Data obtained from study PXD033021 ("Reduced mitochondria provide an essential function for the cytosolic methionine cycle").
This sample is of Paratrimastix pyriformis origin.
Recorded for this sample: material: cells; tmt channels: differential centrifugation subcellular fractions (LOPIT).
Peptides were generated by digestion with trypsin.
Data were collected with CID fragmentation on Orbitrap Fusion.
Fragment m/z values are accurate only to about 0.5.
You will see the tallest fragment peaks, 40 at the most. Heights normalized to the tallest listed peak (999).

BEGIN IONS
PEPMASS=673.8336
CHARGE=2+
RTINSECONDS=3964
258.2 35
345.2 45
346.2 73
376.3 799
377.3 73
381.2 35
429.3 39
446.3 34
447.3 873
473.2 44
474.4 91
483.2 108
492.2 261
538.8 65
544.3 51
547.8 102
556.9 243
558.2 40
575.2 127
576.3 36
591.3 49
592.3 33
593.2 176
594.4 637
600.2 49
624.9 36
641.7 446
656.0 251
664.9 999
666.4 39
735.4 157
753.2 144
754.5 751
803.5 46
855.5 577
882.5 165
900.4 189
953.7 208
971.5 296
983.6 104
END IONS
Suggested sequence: FSEQTC(+57.02)FAK(+229.16), firm
Chemical formula: C57[13C]4H92N13[15N]O18S | Mass error: -1.0 ppm | Cleavages seen: 7 of 8 | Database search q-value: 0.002 | Source protein: Membrane-associated protein (PAPYR_1043, A0ABQ8UVC9) | Neutral mass: 1345.653 Da
Ion assignments: 376.3 is y1 +K(+229.16), 447.3 is y2 +A, 594.4 is y3 +F, 754.5 is y4 +C(+57.02), 855.5 is y5 +T, 983.6 is y6 +Q, 556.9 is y7^2+ +E, 492.2 is b4, 593.2 is b5 +T, 753.2 is b6 +C(+57.02), 900.4 is b7 +F, 971.5 is b8 +A, 429.3 is y2-H2O, 483.2 is y6-H2O^2+, 547.8 is y7-H2O^2+, 591.3 is y8-H2O^2+, 346.2 is b3-H2O, 474.4 is b4-H2O, 575.2 is b5-H2O, 735.4 is b6-H2O, 664.9 is precursor-H2O^2+, 377.3 is y1 isotope